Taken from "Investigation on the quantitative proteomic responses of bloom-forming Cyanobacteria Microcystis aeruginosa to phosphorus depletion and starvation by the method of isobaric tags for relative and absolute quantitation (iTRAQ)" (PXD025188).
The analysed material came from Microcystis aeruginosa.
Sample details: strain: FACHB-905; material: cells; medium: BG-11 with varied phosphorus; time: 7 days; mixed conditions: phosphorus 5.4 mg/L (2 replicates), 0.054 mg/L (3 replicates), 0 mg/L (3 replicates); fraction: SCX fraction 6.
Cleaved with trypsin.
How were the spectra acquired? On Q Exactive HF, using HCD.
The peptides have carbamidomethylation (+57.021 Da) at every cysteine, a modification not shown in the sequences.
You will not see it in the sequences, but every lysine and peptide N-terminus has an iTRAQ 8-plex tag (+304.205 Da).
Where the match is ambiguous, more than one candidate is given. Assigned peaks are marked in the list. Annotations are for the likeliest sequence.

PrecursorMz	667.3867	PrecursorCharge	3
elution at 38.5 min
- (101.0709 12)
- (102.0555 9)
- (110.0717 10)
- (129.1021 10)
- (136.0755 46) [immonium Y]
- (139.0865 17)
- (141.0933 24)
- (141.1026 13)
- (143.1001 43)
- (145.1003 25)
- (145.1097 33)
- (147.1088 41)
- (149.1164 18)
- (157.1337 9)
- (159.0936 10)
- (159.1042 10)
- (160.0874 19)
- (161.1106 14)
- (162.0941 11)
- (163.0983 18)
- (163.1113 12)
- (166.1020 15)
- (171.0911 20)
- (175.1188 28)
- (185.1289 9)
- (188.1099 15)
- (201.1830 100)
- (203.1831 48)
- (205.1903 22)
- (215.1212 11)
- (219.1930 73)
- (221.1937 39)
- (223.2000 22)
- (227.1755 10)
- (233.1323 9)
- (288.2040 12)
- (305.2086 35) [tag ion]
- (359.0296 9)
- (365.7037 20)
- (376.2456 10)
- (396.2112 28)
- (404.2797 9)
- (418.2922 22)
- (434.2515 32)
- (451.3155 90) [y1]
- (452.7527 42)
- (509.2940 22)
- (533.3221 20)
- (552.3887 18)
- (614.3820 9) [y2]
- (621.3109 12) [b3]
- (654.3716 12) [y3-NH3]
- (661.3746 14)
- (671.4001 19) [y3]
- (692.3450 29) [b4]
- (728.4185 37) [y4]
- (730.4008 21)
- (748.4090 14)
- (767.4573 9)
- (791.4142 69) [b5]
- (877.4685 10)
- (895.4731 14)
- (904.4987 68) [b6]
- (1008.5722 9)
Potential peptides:
* NSDAVLLAAIGGYK: highly likely, 90%
PTMs: only the fixed ones; Formula: C76[13C]14H150N22[15N]2O26; Monoisotopic mass: 1999.1563 Da; Bond coverage: 8 of 13; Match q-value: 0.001; From protein: 3-isopropylmalate dehydrogenase (leuB, B0JFP8); Residues: 67-80; Precursor neutral mass: 1999.138 Da